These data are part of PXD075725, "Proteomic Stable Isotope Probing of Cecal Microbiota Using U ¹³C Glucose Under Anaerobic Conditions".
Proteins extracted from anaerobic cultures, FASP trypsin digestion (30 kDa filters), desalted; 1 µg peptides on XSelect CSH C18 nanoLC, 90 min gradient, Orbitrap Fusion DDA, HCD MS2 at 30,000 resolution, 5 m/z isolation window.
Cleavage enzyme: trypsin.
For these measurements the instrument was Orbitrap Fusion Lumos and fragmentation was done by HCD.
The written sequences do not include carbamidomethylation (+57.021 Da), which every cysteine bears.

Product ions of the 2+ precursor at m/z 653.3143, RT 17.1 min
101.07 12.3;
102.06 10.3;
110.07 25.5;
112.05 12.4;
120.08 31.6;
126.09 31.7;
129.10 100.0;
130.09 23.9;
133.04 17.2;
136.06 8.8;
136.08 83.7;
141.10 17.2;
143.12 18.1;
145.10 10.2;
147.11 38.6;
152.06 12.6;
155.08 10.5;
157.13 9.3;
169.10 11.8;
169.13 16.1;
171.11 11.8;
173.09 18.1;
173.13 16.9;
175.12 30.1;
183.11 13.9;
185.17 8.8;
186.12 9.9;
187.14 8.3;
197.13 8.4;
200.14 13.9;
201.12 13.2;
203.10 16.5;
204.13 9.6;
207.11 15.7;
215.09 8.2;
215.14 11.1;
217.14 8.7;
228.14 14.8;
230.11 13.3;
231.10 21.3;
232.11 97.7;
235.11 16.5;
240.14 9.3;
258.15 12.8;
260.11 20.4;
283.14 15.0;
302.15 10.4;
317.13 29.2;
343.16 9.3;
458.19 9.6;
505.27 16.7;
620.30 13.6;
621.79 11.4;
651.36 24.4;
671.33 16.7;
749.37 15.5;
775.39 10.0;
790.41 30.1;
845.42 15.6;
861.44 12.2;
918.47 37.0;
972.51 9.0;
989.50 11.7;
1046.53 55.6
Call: CVGAGAGLDSSGVR [very strong]
PTMs: only the fixed ones | Formula: C51H88N18O20S | Theoretical neutral mass: 1304.6143 Da | Mass error: -0.2 ppm | Explained intensity: 30% | Bond coverage: 8 of 13 | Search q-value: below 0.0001 | Neutral mass: 1304.614 Da
Peak assignments: 133.04 is a1; 175.12 is y1; 228.14 is int. VGA; 232.11 is a2; 260.11 is b2; 317.13 is b3; 505.27 is y5; 620.30 is y6; 790.41 is y8; 861.44 is y9; 918.47 is y10; 989.50 is y11; 1046.53 is y12